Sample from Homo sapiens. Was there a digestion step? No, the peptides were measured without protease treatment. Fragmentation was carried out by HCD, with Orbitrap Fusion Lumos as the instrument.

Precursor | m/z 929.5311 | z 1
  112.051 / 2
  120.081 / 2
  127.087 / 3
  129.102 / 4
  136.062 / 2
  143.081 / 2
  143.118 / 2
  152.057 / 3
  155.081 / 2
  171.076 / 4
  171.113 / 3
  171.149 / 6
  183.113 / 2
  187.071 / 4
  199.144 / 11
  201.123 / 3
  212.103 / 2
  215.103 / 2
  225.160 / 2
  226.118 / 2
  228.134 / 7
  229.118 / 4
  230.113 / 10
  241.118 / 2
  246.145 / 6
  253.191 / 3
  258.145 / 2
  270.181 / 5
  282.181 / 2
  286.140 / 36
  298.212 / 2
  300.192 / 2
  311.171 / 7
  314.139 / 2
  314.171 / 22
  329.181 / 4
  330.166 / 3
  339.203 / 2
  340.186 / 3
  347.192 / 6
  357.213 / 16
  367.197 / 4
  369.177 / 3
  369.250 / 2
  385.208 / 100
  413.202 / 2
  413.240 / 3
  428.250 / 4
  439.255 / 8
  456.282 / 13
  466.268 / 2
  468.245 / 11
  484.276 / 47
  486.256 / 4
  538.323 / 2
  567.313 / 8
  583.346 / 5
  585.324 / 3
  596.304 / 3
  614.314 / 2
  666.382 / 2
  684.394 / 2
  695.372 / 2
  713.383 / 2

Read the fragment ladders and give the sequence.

Charge 1+ and m/z 929.5311 put the neutral mass of the precursor at 928.524 Da.

b fragments, read from the N-terminus, starting with one proton (1.007):
b2 199.144: +198.137 = a mass that would fit V + V
b3 314.171: +115.027 = D
b4 385.208: +71.037 = A
b5 484.276: +99.068 = V
b6 583.346: +99.070 = V
b7 684.394: +101.048 = T
Mass difference, last b ion to MH+ minus H2O: 227.13 = possibly A + R, or L/I + N, or Q + V

The steps fix <gap 198.137>DAVVT<gap 227.13>, where a mass stands for residues that they leave open.

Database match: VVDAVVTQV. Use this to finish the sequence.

198.137 = VV (calculated 198.137)
227.13 = QV (calculated 227.127)
The whole peptide comes to 928.523 Da, against 928.524 measured.

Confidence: high
Peak assignments: y2 (246.145), y3 (347.192), b2 (199.144), b3 (314.171), b4 (385.208), b5 (484.276), b6 (583.346), b7 (684.394), y2-H2O (228.134), y3-H2O (329.181), y4-H2O (428.250), y7-H2O (713.383), b4-H2O (367.197), b5-H2O (466.268), b7-H2O (666.382), a2 (171.149), a4 (357.213), a5 (456.282), int. AV-CO (143.118), int. AV (171.113), int. VT-H2O (183.113), int. DA (187.071), int. VT (201.123), int. TQ-H2O (212.103), int. VD (215.103), int. TQ (230.113), int. AVV (270.181), int. VVT-H2O (282.181), int. VDA (286.140), int. VVT (300.192)